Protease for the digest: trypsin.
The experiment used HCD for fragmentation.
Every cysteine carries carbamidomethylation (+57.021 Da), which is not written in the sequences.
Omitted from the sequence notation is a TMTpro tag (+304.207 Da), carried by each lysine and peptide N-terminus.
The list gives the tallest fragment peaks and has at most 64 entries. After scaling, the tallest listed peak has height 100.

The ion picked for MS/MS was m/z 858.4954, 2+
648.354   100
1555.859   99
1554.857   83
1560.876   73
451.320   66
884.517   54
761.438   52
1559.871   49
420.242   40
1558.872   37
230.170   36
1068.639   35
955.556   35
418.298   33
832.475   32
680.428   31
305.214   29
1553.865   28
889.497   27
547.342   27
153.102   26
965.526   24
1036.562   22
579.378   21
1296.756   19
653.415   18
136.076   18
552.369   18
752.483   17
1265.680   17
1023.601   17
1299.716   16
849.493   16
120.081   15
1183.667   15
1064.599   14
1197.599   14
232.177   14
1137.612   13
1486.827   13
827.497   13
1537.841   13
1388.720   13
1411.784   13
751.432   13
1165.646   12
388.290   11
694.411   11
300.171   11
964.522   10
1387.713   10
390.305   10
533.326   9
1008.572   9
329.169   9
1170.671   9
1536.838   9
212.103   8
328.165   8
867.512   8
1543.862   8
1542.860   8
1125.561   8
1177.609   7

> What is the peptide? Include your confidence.
1) DLDIAGFTQK, 99%

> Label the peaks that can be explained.
120.08	F immonium
305.21	tag ion
420.24	b1
451.32	y1
533.33	b2
579.38	y2
648.35	b3
680.43	y3
761.44	b4
827.50	y4
832.48	b5
849.49	p-H2O++
884.52	y5
889.50	b6
955.56	y6
1008.57	a7
1036.56	b7
1068.64	y7
1137.61	b8
1165.65	y8-H2O
1183.67	y8
1265.68	b9
1296.76	y9

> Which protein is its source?
Unconventional myosin-XVIIIa (Myo18a, Q9JMH9), residues 1502 to 1511.

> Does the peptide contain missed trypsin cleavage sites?
The peptide contains none.

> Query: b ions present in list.
b1, b2, b3, b4, b5, b6, b7, b8 and b9.

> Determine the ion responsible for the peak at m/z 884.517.
The ion at m/z 884.517 is y5, corresponding to the last 5 residues (GFTQK), charge 1+.